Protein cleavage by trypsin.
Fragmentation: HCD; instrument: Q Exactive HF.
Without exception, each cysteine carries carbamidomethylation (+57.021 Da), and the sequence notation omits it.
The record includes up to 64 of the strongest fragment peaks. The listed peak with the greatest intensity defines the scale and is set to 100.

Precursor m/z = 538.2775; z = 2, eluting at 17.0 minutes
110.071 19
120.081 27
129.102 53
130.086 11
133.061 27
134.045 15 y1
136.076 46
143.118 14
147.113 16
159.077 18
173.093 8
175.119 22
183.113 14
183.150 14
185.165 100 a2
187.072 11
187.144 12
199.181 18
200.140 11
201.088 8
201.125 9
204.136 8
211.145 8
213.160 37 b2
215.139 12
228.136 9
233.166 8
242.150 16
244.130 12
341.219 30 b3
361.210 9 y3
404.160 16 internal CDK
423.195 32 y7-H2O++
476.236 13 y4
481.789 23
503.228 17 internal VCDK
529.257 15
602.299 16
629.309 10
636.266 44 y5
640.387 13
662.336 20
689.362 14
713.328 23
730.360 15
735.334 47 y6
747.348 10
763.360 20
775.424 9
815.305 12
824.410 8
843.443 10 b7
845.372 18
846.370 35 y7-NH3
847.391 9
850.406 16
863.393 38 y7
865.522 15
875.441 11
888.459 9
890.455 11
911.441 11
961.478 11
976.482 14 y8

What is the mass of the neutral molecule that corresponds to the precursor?
It is 1074.540 Da, since (m/z − 1.00728) × 2 gives that value.

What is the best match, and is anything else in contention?
#1 VLQVCDKVD	99%